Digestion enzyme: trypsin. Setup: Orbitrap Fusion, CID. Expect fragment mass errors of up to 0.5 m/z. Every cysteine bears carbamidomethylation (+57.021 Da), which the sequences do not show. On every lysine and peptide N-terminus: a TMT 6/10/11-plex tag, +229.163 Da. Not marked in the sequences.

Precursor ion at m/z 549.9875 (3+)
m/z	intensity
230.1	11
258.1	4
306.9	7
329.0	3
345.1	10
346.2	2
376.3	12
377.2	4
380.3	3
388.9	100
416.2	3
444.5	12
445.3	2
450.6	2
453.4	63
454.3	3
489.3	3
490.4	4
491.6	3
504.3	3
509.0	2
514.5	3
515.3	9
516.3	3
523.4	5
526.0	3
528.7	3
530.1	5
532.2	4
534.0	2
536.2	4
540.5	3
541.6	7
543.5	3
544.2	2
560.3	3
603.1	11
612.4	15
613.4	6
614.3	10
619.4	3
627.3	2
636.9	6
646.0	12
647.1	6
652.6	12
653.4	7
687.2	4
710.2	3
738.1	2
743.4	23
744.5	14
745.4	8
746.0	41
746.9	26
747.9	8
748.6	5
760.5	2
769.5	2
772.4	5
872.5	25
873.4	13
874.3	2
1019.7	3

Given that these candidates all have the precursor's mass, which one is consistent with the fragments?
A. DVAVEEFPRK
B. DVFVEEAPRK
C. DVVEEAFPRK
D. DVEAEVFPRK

Answer: A
The b and y ions that match come to 14 for A, 8 for B, 11 for C and 10 for D.

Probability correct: 0.99
Peak identities: 376.3: y1; 388.9: y4^2; 453.4: y5^2; 603.1: y8^2; 652.6: y9^2; 345.1: b1; 515.3: b3; 614.3: b4; 743.4: b5; 872.5: b6; 1019.7: b7; 636.9: b9^2; 612.4: y3-NH3; 444.5: y5-H2O^2; 377.2: y1 iso1; 516.3: b3 iso1; 613.4: y3-NH3 iso1; 744.5: b5 iso1; 873.4: b6 iso1